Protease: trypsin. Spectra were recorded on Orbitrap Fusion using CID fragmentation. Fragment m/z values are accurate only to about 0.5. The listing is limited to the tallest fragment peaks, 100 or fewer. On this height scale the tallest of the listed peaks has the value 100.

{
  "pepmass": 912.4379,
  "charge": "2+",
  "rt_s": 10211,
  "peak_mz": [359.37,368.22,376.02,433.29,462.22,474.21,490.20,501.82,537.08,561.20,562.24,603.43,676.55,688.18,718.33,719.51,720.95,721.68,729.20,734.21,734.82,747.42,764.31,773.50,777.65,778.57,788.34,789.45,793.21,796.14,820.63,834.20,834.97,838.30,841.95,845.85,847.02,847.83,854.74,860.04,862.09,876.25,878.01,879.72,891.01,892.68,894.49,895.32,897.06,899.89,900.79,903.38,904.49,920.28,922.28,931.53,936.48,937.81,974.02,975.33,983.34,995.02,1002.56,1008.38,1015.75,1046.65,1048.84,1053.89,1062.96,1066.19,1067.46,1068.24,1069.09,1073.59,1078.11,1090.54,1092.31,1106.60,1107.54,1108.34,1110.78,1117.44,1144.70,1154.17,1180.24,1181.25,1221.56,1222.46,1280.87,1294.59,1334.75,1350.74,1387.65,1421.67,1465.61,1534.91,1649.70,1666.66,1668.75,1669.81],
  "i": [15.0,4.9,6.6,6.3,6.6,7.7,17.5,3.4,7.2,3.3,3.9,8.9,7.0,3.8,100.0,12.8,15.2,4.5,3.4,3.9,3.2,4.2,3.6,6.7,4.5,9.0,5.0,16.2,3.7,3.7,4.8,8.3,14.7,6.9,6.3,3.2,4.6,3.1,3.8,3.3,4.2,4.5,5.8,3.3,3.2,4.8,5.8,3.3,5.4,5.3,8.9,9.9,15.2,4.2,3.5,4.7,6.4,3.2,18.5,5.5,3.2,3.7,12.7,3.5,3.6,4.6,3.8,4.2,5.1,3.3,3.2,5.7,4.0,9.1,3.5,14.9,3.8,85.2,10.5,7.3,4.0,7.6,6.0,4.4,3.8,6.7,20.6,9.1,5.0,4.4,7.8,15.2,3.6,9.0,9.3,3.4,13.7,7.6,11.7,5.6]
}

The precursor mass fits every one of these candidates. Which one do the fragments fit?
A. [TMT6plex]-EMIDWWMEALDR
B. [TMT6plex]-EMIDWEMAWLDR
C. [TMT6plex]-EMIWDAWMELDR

A; [TMT6plex]-EMIDWWMEALDR. The matched b and y ions number 17 for A, 13 for B and 13 for C.

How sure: firm
Peak labels:
359.37	b1
462.22	a2
474.21	y4
490.20	b2
603.43	y5 or b3
718.33	b4
719.51	b4+i
904.49	b5
1090.54	b6
1106.60	y8
1107.54	y8+i
1221.56	y9 or b7
1334.75	y10
1350.74	b8
1421.67	b9
1465.61	y11
1534.91	b10
1649.70	b11